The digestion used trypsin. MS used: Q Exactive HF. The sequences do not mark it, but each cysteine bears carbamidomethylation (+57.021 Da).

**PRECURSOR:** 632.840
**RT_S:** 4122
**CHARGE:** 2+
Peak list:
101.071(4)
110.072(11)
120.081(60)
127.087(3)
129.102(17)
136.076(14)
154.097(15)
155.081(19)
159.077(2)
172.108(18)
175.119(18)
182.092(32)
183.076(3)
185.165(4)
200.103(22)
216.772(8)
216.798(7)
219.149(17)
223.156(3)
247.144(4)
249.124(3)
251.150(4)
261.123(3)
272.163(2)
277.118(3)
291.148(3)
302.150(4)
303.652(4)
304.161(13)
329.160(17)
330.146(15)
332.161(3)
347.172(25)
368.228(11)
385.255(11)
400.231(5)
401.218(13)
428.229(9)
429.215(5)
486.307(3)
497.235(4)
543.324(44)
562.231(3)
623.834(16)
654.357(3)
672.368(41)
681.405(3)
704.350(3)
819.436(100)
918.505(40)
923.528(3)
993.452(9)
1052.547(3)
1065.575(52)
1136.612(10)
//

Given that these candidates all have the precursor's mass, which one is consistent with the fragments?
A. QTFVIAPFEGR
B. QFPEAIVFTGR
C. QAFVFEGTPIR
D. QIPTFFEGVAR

C, sequence QAFVFEGTPIR. Compare the matched b and y ions: 2 for A, 2 for B, 12 for C and 2 for D.

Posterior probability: 0.99
Interpreted peaks: a1 101.071, F immonium 120.081, internal GT 159.077, a2 172.108, y1 175.119, b2-H2O 182.092, b2-NH3 183.076, b2 200.103, internal FV-CO 219.149, internal FV 247.144, internal FE-CO 249.124, y5(2+) 272.163, internal FE 277.118, b3-H2O 329.160, b3-NH3 330.146, b3 347.172, y3-NH3 368.228, y3 385.255, y7-H2O(2+) 401.218, b4-H2O 428.229, b4-NH3 429.215, y4 486.307, y5 543.324, p-H2O(2+) 623.834, y6-H2O 654.357, y6 672.368, y7 819.436, y8 918.505, y9 1065.575, y10 1136.612